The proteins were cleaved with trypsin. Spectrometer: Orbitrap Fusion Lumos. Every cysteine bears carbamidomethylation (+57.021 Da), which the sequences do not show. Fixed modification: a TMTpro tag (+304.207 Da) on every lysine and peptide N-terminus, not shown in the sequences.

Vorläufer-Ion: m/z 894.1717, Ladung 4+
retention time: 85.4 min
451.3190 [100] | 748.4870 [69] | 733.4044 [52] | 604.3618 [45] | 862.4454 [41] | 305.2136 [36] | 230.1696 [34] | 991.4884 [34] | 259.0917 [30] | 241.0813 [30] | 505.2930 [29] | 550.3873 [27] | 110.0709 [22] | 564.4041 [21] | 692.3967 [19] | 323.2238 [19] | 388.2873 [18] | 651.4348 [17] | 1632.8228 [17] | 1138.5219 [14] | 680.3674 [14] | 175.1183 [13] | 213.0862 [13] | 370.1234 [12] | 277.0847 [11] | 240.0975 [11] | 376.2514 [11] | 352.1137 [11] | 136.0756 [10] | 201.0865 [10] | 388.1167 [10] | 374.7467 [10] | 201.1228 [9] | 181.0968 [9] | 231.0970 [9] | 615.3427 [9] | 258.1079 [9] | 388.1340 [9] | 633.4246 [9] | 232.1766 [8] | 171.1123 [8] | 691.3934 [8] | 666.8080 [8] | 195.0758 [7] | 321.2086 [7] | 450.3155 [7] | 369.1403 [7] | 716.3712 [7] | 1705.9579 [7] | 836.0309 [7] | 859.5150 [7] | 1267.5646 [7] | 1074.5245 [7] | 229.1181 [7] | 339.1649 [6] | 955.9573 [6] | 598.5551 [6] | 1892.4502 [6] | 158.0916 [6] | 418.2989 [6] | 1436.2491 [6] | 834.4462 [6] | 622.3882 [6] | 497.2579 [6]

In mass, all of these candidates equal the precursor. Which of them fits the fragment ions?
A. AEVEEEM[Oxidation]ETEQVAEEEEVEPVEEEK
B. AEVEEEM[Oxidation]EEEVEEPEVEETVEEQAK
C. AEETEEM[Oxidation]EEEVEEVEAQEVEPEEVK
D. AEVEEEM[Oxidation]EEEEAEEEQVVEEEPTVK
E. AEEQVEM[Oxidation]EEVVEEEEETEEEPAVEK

D, which is AEVEEEM[Oxidation]EEEEAEEEQVVEEEPTVK. How many b and y ions match? 9 for A, 9 for B, 4 for C, 13 for D and 3 for E.

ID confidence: near certain, 99%
Fragment matches:
- y1, 451.32
- y4, 748.49
- b4, 733.40
- b3, 604.36
- b5, 862.45
- intact tag, 305.21
- b6, 991.49
- int. EE, 259.09
- int. EE-H2O, 241.08
- b2, 505.29
- y2, 550.39
- y3, 651.43
- b7, 1138.52
- int. EEE-H2O, 370.12
- int. EM[Oxidation], 277.08
- int. EQ-H2O, 240.10
- b1, 376.25
- int. EA, 201.09
- y4 2+, 374.75
- int. TV, 201.12
- int. EE-CO, 231.10
- int. EQ, 258.11
- int. EEE, 388.13
- y3-H2O, 633.42
- y5-H2O, 859.52
- b8, 1267.56
- b7-CH4SO, 1074.52
- int. EV, 229.12
- a5, 834.45